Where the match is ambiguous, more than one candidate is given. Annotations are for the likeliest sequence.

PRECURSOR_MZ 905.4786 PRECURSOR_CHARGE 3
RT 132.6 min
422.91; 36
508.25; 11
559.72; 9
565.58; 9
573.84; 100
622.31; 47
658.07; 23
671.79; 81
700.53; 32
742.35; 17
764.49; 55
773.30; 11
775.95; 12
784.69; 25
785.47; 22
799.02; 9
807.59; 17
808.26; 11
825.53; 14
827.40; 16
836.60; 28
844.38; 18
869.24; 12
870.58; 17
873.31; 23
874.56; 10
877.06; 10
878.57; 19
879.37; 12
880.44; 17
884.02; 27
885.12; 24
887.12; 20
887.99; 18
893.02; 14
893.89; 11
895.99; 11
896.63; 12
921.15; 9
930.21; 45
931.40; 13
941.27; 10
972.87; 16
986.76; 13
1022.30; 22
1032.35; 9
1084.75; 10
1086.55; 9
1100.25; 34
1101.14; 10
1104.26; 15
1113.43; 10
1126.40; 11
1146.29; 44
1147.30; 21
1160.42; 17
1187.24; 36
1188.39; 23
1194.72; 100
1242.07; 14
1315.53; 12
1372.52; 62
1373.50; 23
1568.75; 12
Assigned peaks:
742.35 y_6+
873.31 y_7+
930.21 y_8+
1100.25 y_10+
1187.24 y_11+
1315.53 y_12+
1372.52 y_13+
1568.75 y_15+
784.69 y_15++
870.58 y_17++
844.38 b_4+
422.91 b_4++
1032.35 b_6+
1146.29 b_7+
573.84 b_7++
622.31 b_8++
671.79 b_9++
700.53 b_10++
764.49 b_11++
807.59 b_12++
836.60 b_13++
893.02 b_14++
921.15 b_15++
986.76 b_16++
1022.30 b_17++
1104.26 b_18++
1160.42 b_19++
1242.07 b_20++
658.07 y_12++ or b_2+
827.40 b_13-H2O++ or b_4-NH3+
931.40 y_8+ isotope
1101.14 y_10+ isotope
1147.30 b_7+ isotope
1188.39 y_11+ isotope
1373.50 y_13+ isotope
Candidate peptides:
1) [TMT6plex]-K[TMT6plex]AADMGNPVGQSGLGMAYLYGR 0.99
Monoisotopic mass: 2713.4086 Da | Explained intensity: 67% | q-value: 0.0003 | Protein match: Protein sel-1 homolog 1 (SEL1L, Q9UBV2) | Protein positions: 440-461 | Species: Homo sapiens | Precursor neutral mass: 2713.414 Da | Residues whose order the peaks leave open: K1-D4, G21-R22

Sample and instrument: In terms of species, the sample is from Homo sapiens. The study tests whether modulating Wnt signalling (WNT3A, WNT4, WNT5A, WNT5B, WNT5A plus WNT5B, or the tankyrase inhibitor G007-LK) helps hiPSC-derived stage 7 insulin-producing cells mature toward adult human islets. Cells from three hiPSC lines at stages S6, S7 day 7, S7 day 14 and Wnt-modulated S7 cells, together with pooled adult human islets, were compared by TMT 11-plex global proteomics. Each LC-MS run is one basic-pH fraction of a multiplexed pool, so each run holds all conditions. Conditions of this sample: run type: fraction series; material: hiPSC-derived pancreatic endocrine cells and adult pancreatic islets (mixed in TMT pool); extract: basic pH reversed-phase peptide fraction. Proteins were subjected to digestion with trypsin. Measured on Orbitrap Fusion (CID). Fragment masses are of low resolution, good to about 0.5 m/z.